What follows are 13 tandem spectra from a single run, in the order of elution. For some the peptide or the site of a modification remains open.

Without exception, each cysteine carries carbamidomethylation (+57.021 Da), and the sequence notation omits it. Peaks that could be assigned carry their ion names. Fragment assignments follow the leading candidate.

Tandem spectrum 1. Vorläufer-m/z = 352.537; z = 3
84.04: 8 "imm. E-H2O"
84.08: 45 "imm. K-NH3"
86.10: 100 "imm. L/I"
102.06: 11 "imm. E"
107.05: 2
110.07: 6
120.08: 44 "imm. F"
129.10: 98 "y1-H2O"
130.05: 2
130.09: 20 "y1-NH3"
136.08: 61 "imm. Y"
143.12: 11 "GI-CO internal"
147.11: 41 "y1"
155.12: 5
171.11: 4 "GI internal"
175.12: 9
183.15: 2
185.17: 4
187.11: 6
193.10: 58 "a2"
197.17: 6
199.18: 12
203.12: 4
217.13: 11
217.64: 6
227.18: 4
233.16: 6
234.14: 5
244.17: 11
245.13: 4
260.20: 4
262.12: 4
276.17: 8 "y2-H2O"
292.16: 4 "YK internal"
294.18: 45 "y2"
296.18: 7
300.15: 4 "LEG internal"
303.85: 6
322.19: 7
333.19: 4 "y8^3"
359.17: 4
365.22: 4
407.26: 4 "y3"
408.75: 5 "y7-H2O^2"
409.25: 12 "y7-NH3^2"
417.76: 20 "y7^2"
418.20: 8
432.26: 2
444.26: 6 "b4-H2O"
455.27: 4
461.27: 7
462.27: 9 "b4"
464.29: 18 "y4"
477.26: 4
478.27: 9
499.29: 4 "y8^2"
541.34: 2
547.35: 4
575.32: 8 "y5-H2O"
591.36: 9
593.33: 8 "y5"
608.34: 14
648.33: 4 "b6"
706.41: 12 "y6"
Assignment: GYKLEGIFK selected as M+1, 99%
Modified residues: none
Molecular formula: C51H79N11O13
Bond coverage: 8 of 8
Measured neutral mass: 1054.589 Da (M+1 peak)

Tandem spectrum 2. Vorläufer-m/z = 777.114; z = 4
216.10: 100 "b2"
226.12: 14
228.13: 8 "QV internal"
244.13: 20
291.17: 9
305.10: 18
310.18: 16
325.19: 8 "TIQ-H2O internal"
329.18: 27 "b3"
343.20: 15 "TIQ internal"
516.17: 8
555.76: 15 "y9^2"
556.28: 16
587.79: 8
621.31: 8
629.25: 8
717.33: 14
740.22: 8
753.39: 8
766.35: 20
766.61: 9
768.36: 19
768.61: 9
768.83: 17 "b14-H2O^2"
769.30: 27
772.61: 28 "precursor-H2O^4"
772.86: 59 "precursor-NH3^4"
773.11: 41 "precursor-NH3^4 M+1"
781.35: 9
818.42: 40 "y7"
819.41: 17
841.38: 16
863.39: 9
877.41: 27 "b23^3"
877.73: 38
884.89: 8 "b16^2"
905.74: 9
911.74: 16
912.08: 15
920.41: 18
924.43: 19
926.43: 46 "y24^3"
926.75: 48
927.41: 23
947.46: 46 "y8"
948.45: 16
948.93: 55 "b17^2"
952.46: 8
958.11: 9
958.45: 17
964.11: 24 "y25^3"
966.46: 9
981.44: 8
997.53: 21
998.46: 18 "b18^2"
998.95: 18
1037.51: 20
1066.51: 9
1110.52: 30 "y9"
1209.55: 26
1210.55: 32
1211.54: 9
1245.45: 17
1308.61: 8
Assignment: SQIFSTASDNQHTVTIQVYEGERPMTK and a calcium ion in place of two protons (+37.947 Da), position not fixed by the fragments, 40%
Measured neutral mass: 3104.427 Da

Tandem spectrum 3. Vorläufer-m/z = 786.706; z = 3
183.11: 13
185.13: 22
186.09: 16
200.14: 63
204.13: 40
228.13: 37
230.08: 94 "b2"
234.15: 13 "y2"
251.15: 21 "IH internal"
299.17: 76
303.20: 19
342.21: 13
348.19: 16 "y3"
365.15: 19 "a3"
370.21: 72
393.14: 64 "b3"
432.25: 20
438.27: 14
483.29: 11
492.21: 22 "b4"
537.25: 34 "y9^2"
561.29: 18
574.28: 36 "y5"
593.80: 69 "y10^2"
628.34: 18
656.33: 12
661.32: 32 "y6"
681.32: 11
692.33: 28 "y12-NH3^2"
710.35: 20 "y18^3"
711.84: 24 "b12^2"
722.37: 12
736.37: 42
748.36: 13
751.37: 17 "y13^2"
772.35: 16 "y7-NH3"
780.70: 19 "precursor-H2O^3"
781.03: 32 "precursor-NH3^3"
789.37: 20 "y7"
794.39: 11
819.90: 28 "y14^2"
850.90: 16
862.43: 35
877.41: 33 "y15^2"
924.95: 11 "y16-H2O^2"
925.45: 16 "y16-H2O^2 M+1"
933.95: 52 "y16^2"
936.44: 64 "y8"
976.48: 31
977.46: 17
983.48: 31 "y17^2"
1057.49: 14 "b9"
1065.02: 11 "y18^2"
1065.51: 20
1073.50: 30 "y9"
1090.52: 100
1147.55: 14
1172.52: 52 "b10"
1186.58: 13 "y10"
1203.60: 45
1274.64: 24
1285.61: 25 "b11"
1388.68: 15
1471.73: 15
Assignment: NN[Deamidated]YVLDHTVDIHFQSPENSK, 50%; N[Deamidated]NYVLDHTVDIHFQSPENSK, 45%
The site of the modification is ambiguous.
Measured neutral mass: 2357.096 Da

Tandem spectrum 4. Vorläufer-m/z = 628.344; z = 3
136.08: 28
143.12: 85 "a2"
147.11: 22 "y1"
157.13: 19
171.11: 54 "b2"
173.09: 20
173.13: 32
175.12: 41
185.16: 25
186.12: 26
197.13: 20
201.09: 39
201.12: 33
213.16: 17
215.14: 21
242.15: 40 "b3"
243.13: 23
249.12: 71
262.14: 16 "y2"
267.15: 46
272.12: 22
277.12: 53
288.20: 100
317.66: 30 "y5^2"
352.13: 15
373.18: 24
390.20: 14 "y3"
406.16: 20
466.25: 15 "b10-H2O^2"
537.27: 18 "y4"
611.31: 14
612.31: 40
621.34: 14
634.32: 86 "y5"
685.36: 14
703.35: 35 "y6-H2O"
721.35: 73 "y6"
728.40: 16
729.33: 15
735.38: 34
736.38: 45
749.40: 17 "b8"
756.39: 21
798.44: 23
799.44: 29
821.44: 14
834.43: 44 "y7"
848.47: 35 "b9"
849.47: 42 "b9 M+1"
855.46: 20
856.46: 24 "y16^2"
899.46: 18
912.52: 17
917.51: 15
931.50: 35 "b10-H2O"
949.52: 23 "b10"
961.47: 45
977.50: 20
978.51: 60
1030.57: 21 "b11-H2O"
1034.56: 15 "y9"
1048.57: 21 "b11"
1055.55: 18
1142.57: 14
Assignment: GLAIAGHEVTVLSPFQDK selected as M+1, 99%
Modified residues: none
Molecular formula: C85H136N22O26
Bond coverage: 12 of 17
Measured neutral mass: 1882.010 Da (M+1 peak)

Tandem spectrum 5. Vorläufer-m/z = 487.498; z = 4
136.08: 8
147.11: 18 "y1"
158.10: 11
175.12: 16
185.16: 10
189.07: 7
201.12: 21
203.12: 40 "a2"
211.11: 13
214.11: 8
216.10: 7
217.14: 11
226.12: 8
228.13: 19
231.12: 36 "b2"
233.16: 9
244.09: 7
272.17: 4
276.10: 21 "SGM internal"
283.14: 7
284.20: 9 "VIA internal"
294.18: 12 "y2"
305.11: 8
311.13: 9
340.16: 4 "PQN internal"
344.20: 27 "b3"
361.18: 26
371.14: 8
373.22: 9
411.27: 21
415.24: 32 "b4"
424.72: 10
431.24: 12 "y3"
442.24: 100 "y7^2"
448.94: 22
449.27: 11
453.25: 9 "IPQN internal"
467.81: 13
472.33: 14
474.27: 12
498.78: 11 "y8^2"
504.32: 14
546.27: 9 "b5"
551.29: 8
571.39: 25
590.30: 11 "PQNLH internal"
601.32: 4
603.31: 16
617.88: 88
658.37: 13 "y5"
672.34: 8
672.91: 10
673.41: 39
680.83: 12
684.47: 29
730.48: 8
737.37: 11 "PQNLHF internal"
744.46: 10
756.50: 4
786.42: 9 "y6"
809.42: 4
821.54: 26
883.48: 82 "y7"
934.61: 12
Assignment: MVIAMESGMIPQNLHFK selected as M+1, 99%
Modified residues: none
Molecular formula: C86H140N22O23S3
Bond coverage: 11 of 16
Measured neutral mass: 1945.963 Da (M+1 peak)

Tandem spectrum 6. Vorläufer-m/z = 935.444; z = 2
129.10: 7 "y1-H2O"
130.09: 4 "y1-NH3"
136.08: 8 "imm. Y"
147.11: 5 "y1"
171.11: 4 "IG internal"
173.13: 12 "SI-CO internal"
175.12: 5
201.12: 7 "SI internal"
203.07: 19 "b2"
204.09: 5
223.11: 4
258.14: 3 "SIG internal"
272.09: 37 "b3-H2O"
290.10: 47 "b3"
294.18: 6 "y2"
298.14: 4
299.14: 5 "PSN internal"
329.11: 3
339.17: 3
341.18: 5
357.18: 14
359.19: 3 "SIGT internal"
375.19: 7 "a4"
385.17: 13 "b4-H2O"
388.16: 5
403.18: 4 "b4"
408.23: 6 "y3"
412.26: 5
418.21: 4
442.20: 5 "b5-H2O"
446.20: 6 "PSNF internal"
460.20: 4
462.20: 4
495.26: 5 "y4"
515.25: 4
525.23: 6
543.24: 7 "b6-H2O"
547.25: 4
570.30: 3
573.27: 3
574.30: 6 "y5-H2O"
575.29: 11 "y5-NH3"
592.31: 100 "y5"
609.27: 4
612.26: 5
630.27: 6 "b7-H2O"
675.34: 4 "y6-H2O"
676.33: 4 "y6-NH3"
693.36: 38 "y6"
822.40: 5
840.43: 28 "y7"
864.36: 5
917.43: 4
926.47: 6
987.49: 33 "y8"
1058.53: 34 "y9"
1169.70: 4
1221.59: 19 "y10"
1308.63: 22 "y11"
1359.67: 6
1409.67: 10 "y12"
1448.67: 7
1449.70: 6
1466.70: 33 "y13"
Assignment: SDSIGTSYAFFTPSNFK selected as M+1, 99%
Modified residues: none
Molecular formula: C86H121N19O28
Bond coverage: 15 of 16
Measured neutral mass: 1868.873 Da (M+1 peak)

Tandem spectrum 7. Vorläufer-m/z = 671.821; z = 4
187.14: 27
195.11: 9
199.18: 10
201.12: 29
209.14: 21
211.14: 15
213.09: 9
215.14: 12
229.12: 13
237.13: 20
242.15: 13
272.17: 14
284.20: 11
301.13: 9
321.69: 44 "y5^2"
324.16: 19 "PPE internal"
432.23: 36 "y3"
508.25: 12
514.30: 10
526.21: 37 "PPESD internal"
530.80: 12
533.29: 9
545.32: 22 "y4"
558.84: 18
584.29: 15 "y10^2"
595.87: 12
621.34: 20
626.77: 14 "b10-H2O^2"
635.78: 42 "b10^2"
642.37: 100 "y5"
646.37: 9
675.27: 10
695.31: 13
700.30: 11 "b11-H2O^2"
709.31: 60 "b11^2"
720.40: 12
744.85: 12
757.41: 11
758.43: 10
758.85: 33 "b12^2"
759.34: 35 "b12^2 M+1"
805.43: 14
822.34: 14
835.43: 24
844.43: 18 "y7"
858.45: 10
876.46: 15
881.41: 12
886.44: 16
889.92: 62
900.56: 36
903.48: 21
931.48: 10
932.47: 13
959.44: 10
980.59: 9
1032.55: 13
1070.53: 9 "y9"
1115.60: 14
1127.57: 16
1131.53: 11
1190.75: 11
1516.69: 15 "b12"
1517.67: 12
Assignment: EFDHFTDHIQFVPPESDPLWAR selected as M+1, 90%
Modified residues: none
Molecular formula: C125H171N31O36
Bond coverage: 8 of 21
Measured neutral mass: 2683.255 Da (M+1 peak)

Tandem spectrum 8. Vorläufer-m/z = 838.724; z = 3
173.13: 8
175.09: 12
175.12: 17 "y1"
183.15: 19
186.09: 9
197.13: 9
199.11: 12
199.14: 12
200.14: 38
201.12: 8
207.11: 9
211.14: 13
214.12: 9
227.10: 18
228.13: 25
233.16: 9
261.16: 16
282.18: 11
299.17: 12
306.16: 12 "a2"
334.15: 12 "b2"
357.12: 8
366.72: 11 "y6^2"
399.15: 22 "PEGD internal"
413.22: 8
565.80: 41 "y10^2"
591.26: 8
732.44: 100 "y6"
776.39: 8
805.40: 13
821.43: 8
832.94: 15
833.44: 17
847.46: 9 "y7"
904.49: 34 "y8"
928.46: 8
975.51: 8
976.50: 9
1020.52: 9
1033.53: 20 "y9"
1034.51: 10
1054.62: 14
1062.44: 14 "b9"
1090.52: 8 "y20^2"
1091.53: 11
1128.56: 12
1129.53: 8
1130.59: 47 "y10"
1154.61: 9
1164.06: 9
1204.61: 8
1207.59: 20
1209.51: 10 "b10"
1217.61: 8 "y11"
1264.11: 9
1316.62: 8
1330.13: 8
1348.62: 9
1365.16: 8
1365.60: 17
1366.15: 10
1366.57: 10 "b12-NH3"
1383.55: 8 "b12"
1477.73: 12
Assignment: FWDAQHGGYFSSPEGDPSILFR selected as M+1, 90%
Modified residues: none
Molecular formula: C117H157N29O34
Bond coverage: 10 of 21
Measured neutral mass: 2513.150 Da (M+1 peak)

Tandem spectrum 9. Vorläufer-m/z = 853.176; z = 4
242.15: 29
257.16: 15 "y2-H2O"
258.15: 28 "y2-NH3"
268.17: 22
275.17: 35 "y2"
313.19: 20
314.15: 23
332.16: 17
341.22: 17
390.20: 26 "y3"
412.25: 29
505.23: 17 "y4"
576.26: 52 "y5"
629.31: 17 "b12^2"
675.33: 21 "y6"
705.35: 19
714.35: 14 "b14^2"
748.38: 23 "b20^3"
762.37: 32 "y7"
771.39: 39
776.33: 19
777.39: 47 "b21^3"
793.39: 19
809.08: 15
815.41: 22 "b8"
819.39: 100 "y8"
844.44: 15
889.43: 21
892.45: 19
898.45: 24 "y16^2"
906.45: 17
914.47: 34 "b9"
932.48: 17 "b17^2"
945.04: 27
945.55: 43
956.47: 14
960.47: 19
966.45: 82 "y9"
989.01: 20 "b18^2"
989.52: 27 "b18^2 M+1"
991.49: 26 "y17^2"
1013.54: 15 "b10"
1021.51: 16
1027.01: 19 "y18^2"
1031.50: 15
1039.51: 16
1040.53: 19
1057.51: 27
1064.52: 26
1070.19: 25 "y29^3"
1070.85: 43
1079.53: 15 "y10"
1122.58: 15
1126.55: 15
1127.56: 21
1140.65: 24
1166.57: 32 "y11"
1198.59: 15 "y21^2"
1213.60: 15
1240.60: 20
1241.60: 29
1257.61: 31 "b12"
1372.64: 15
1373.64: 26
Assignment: TVFTGHTAVVEDVAWHLLHESLFGSVADDQK selected as M+1, 99%
Modified residues: none
Molecular formula: C154H230N40O48
Bond coverage: 20 of 30
Measured neutral mass: 3408.675 Da (M+1 peak)

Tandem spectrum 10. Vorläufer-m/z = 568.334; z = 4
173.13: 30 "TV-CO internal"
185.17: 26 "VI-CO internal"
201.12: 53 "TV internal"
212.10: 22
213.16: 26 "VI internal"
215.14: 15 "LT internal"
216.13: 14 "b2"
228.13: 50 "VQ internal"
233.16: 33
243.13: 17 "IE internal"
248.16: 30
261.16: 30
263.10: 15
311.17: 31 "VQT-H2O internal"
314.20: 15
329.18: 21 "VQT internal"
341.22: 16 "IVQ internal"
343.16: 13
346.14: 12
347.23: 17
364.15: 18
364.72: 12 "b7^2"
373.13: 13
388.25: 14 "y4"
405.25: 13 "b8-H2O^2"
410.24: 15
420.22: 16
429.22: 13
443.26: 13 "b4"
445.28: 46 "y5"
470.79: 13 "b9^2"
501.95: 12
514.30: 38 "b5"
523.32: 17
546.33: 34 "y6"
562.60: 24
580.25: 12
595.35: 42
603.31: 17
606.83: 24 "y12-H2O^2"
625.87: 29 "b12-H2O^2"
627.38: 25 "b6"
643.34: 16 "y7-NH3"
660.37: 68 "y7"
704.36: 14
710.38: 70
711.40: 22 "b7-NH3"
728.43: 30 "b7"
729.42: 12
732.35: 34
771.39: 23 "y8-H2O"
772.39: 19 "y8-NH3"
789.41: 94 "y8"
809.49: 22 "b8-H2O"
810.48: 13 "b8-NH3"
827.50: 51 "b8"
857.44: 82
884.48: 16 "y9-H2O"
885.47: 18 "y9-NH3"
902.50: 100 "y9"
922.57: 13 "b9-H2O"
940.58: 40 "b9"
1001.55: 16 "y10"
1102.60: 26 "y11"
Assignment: SKVQALTVIVQTVIENTGGALK selected as M+1, 99%
Modified residues: none
Molecular formula: C100H177N27O32
Bond coverage: 15 of 21
Measured neutral mass: 2269.307 Da (M+1 peak)

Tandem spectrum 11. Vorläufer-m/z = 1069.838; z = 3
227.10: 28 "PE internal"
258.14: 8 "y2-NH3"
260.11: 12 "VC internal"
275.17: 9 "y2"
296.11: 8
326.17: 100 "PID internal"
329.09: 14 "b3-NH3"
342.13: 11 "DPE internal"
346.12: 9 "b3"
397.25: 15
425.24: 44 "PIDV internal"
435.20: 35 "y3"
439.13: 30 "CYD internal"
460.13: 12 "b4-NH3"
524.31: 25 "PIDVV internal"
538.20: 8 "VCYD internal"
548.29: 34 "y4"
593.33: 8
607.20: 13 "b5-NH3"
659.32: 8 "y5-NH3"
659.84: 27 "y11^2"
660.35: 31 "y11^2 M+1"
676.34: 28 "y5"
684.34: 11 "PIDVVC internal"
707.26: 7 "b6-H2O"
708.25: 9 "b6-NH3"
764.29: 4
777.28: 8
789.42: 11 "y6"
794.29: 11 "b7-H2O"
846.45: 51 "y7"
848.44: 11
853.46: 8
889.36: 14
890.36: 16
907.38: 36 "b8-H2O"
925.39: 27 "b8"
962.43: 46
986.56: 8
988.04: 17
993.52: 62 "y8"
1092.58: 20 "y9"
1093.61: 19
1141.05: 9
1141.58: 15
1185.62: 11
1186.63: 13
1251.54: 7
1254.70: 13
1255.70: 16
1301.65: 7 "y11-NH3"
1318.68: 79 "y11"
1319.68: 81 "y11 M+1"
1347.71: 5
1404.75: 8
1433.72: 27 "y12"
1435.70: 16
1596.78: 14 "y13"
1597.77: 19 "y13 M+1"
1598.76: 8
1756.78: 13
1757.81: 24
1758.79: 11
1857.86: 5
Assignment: QGCMFTSIPIDVVCYDPEVFGLQLCQK selected as M+3, 99%
Modified residues: only the fixed ones
Molecular formula: C141H218N34O43S4
Bond coverage: 13 of 26
Measured neutral mass: 3206.492 Da (M+3 peak)

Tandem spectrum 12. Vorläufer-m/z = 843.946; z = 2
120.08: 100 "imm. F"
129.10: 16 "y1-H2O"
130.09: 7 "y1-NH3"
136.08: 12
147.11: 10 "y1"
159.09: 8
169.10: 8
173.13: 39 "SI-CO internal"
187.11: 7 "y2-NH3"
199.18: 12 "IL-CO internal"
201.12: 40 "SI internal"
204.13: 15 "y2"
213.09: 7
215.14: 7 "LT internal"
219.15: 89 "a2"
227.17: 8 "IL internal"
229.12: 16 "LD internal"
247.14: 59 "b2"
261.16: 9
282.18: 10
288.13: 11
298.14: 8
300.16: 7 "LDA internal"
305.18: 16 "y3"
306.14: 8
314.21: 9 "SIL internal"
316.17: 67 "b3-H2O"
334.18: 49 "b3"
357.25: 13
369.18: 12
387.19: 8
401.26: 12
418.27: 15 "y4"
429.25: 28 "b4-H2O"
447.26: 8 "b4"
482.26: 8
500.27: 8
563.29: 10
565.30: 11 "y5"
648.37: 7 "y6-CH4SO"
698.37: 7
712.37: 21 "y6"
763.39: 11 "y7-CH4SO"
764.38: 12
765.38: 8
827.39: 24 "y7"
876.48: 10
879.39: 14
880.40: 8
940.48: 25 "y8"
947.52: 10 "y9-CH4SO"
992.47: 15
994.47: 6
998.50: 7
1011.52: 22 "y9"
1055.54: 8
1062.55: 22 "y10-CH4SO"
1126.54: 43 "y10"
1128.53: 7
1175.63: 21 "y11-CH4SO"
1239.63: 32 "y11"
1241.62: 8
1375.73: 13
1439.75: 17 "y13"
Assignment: FVSILDALDFM[Oxidation]LTGK selected as M+1, 99%
Modified residues: oxidation on M11
Molecular formula: C78H124N16O23S
Bond coverage: 13 of 14
Measured neutral mass: 1685.877 Da (M+1 peak)

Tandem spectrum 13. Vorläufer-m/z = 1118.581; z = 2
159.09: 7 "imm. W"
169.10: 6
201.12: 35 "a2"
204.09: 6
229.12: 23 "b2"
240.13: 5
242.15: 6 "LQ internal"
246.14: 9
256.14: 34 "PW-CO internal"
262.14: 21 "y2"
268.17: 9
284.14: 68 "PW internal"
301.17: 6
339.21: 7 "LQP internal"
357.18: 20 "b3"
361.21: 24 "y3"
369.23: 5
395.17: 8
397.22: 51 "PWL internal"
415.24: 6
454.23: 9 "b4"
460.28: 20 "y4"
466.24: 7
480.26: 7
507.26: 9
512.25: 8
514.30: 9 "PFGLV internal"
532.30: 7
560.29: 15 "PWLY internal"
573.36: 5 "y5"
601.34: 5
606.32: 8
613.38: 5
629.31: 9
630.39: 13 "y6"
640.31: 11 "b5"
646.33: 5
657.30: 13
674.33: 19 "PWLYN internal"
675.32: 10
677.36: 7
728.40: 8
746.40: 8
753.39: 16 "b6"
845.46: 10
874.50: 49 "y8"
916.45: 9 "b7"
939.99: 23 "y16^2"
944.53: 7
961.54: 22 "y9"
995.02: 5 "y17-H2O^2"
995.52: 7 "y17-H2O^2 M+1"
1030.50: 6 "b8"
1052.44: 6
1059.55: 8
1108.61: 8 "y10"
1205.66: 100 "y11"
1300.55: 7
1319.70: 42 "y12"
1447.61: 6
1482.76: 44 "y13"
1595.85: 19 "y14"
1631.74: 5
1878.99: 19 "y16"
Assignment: DLQPWLYNPFSPFGLVVDK selected as M+1, 99%
Modified residues: none
Molecular formula: C109H155N23O28
Bond coverage: 15 of 18
Measured neutral mass: 2235.147 Da (M+1 peak)

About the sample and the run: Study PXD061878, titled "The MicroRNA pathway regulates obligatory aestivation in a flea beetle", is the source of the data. The origin of the sample is Psylliodes chrysocephalus. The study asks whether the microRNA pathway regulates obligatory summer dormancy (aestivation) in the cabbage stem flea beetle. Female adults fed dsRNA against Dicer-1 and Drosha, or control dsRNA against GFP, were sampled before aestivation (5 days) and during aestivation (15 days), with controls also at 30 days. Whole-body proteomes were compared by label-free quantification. Digestion enzyme: trypsin. Peptides were fragmented with HCD and the spectra were recorded on Q Exactive.